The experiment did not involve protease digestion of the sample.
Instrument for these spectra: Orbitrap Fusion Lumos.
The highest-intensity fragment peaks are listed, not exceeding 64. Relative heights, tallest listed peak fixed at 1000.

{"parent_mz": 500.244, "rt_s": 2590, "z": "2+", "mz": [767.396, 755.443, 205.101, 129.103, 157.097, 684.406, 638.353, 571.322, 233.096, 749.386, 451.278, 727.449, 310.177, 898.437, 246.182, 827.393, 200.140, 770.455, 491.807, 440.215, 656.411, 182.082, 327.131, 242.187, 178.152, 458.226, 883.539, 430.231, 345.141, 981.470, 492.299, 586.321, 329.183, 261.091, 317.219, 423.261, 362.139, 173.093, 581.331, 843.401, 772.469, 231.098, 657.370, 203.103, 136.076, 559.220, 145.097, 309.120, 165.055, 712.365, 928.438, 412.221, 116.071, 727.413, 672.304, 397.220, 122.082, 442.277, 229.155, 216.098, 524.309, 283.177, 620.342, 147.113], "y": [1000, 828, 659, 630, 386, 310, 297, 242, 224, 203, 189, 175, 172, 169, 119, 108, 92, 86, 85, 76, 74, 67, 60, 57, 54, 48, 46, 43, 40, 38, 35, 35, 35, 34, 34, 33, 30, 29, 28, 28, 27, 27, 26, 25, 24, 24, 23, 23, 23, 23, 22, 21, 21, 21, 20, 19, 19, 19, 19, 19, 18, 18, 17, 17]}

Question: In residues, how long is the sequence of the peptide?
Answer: The peptide is 9 residues long.

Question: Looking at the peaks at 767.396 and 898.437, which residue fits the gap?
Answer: The residue mass of methionine (M) is 131.040, which matches the gap of 131.041.

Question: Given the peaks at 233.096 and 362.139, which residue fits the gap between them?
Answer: The residue matching the gap of 129.043 is glutamate (E), residue mass 129.043.

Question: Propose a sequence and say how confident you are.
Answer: TMEGGTLKY
Probability: 0.99
Lower-ranked matches: none

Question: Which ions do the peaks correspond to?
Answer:
ion	m/z
y7	767.396
a2	205.101
y6	638.353
b2	233.096
y7-H2O	749.386
y2	310.177
y8	898.437
y1	182.082
LK internal	242.187
EGGT internal	345.141
GGTL internal	329.183
ME internal	261.091
y3	423.261
b3	362.139
y5	581.331
immonium Y	136.076
b6-H2O	559.220
b7-H2O	672.304
GGT internal	216.098
y4	524.309
y6-H2O	620.342

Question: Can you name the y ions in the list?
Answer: y1, y2, y3, y4, y5, y6, y7 and y8.